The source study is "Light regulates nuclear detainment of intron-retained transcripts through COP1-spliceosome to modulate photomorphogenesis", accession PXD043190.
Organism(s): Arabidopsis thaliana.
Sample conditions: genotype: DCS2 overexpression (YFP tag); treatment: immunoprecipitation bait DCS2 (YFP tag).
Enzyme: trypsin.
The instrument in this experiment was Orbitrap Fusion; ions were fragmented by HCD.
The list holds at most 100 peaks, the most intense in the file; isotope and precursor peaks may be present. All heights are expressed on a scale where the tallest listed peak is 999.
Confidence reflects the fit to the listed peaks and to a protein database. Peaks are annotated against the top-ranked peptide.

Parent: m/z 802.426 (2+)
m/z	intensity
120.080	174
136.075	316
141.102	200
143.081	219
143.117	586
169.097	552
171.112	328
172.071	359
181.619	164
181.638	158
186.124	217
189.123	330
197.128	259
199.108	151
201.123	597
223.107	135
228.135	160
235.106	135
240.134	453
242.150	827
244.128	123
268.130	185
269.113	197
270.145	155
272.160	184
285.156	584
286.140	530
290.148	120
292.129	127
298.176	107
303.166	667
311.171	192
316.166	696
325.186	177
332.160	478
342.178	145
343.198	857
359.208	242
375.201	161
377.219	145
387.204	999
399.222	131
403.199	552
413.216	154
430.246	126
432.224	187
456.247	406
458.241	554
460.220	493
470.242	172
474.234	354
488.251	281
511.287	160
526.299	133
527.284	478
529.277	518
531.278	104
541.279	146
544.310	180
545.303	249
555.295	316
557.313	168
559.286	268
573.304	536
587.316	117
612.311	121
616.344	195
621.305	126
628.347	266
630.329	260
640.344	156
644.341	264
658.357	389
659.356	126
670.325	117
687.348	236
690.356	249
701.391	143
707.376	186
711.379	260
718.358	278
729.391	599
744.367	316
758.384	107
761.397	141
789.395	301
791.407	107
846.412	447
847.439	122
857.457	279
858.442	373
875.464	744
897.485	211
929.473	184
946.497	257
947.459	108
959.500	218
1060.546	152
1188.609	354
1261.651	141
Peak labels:
120.080 → imm(F)
136.075 → imm(Y)
143.081 → b2
171.112 → y2-18
189.123 → y2
240.134 → internal APA
242.150 → b3
270.145 → internal TPA
272.160 → internal AVT
285.156 → y3-18
286.140 → y3-17
290.148 → internal AFA
292.129 → internal YAG
298.176 → internal VTP
303.166 → y3
316.166 → internal PAF
325.186 → b4-18
332.160 → internal PAY
342.178 → internal GING
343.198 → b4
387.204 → internal PAFA
399.222 → y4-17
403.199 → internal APAY
456.247 → y5-17
460.220 → internal PAYAG
511.287 → b6
527.284 → y6-17
544.310 → y6
555.295 → internal PAFAPA
573.304 → internal PAYAGI
640.344 → b7-18
658.357 → b7
659.356 → b7 iso1
690.356 → y7-17
707.376 → y7
711.379 → b8-18
729.391 → b8
858.442 → y9-17
875.464 → y9
897.485 → b10
929.473 → y10-17
946.497 → y10
1060.546 → b11
1188.609 → b13
1261.651 → y13
Interpretation: AAVTPAFAPAYAGINGL - 0.99
Observed mass: 1602.837 Da
Specificity: one end was not made by the enzyme
Residues the ladder does not order: P5-A6, P9-A10, A12-G13, G16-L17